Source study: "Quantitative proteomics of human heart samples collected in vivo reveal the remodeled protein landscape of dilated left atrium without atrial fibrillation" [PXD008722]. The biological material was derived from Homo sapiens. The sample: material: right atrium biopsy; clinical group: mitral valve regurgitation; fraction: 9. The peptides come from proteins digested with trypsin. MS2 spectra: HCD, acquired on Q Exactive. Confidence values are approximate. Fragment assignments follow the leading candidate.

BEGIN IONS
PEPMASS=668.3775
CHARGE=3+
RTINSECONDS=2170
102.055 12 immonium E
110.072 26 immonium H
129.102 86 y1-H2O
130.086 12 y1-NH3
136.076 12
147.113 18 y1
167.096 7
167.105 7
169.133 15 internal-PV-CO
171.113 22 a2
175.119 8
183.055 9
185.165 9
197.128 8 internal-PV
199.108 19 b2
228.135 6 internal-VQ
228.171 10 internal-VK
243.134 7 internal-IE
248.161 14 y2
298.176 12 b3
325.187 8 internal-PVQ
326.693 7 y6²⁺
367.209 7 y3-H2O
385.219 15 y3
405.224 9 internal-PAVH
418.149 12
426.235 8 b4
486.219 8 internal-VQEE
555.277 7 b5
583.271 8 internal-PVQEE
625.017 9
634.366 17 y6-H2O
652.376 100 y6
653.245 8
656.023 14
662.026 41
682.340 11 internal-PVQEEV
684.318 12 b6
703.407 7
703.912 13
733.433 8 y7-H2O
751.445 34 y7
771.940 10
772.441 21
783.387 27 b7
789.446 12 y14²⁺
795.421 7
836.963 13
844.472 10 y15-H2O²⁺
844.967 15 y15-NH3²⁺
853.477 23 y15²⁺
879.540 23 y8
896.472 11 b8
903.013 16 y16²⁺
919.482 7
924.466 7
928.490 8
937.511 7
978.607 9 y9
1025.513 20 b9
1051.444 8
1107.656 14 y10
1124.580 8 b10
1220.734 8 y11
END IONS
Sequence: TPVQEEVIEVKVPAVHTK, 99%
Molecular formula: C90H151N23O28; Monoisotopic mass: 2002.1099 Da; Precursor mass error: +0.4 ppm; Share of listed intensity explained: 75%; Cleavages seen: 14 of 17; Protein: Titin (TTN, Q8WZ42); Position in protein: 10148-10165; Species: Homo sapiens; Neutral mass: 2002.111 Da